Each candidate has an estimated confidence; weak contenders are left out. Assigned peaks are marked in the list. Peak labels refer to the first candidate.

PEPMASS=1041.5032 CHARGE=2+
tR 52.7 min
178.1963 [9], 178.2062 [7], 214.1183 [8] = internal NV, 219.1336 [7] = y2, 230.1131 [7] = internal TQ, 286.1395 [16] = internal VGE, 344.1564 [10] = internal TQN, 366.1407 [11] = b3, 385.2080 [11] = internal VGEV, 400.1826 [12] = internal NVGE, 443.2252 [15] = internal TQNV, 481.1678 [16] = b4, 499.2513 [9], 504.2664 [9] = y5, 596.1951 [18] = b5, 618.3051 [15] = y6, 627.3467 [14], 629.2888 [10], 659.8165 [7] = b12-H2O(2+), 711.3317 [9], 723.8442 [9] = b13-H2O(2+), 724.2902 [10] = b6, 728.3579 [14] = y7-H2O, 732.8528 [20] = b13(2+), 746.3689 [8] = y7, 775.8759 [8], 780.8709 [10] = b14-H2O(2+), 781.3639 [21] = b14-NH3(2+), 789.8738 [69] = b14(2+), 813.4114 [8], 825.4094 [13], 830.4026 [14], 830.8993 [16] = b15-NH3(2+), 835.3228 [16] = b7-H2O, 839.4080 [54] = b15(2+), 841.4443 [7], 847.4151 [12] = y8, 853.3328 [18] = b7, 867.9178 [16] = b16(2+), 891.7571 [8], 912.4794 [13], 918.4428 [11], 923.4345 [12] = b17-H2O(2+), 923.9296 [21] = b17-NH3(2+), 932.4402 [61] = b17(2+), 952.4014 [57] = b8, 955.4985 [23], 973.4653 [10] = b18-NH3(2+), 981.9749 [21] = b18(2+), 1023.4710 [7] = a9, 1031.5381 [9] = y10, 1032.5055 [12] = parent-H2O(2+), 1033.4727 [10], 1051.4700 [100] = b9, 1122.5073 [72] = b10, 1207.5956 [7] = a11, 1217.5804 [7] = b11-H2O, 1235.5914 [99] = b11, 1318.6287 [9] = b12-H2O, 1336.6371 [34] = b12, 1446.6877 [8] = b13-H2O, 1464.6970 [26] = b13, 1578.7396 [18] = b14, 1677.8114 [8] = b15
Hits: {"[Acetyl]-ADHDDKEVVALTQNVGEVT": "secure"}
Mods: acetylation on the N-terminus
Molecular formula: C87H140N24O35
Precursor mass error: +0.3 ppm
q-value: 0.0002
From protein: Water stress and hypersensitive response domain-containing protein (LOC112276805, A9T7E0)
Protein positions: 2-20
Protein's organism: Physcomitrium patens
Residues the ladder does not order: A1-H3

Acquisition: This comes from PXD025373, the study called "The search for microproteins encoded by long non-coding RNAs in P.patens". The sample was taken from Physcomitrium patens. Peptidomic mass spectrometry of the moss Physcomitrella patens was used to validate translation of small open reading frames predicted in long non-coding RNAs. The sample: material: gametophore; extract: endogenous peptides. Proteolytic digestion was not part of the sample preparation. Recorded with HCD fragmentation (instrument: Q Exactive HF).